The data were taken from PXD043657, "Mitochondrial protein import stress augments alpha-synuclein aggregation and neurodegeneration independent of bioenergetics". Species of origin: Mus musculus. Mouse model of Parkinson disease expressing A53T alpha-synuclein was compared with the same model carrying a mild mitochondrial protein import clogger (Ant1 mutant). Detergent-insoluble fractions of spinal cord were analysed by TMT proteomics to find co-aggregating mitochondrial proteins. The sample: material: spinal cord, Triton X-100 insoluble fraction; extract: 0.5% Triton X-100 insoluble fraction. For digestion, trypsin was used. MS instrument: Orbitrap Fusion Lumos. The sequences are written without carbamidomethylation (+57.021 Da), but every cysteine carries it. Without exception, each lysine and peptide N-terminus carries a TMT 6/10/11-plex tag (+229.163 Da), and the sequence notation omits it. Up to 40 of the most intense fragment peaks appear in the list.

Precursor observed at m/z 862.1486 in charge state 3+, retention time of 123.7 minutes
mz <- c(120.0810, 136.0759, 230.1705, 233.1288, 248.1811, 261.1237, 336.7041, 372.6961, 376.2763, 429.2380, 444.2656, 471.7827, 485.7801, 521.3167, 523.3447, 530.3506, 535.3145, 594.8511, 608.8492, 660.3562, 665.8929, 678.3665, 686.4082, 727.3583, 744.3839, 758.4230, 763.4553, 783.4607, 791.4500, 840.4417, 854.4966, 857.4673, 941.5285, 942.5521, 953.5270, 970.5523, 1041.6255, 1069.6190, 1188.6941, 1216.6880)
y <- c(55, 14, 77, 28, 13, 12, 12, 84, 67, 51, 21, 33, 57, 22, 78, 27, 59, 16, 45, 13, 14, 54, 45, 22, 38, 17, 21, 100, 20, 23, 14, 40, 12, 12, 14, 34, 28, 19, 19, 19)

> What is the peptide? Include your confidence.
1. ERNDLIVFLADQSAPYFK (0.99)

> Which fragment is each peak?
imm F at 120.0810 | imm Y at 136.0759 | cleaved tag at 230.1705 | internal-PY-CO at 233.1288 | internal-PY at 261.1237 | b4^2 at 372.6961 | y1 at 376.2763 | b5^2 at 429.2380 | b6^2 at 485.7801 | y2 at 523.3447 | b7^2 at 535.3145 | b8^2 at 608.8492 | y3 at 686.4082 | b4-NH3 at 727.3583 | b4 at 744.3839 | b11^2 at 758.4230 | y4 at 783.4607 | b5-NH3 at 840.4417 | y5 at 854.4966 | b5 at 857.4673 | y6 at 941.5285 | a6 at 942.5521 | b6-NH3 at 953.5270 | b6 at 970.5523 | a7 at 1041.6255 | b7 at 1069.6190 | a8 at 1188.6941 | b8 at 1216.6880

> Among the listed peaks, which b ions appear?
b4, b5, b6, b7, b8 and b11.

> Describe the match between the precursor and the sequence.
Calculated m/z 862.1440 implies an error of +5.3 ppm.